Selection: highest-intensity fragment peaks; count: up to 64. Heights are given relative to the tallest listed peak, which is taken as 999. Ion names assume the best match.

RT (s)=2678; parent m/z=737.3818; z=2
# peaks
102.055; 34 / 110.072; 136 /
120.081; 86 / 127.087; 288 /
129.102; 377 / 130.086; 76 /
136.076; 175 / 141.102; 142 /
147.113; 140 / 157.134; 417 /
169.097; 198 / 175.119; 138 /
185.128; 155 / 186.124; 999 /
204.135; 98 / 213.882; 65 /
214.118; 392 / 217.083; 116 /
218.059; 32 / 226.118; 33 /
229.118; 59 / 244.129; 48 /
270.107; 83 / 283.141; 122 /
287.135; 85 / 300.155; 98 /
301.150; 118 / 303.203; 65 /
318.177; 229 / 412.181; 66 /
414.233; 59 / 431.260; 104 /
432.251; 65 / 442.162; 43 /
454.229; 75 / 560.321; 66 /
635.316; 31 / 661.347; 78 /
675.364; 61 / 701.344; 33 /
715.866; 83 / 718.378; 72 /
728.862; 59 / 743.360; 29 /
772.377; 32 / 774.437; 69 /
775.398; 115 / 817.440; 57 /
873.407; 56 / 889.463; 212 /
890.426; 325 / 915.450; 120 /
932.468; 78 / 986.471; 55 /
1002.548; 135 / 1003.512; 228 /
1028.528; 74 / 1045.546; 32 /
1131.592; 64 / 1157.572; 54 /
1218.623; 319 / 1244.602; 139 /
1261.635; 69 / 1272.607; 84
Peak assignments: {"102.055": "imm. E", "129.102": "y1-H2O+", "130.086": "y1-NH3+", "147.113": "y1+", "157.134": "a2+", "185.128": "b2+", "186.124": "y2-H2O+", "204.135": "y2+", "300.155": "b3+", "301.150": "y3-NH3+", "318.177": "y3+", "414.233": "y4-NH3+", "431.260": "y4+", "454.229": "b4-NH3+", "661.347": "y6+", "728.862": "precursor-NH3++", "775.398": "y7+", "873.407": "y8-NH3+", "890.426": "y8+", "986.471": "y9-NH3+", "1003.512": "y9+", "1157.572": "y10-NH3+", "1272.607": "y11-NH3+"}
Interpretation: AIDK[Carbamyl]LDNTEINGK
Confidence: fairly high, 90%
Chemical formula: C61H104N18O24
Theoretical neutral mass: 1472.7471 Da
Cleavages seen: 10 of 12
Source protein: RRM domain-containing protein (DPMN_096810, A0A9D4L936)

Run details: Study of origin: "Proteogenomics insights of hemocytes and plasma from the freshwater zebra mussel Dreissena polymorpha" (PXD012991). Sampled organism(s): Dreissena polymorpha. The protease used was trypsin. Source instrument: Q Exactive.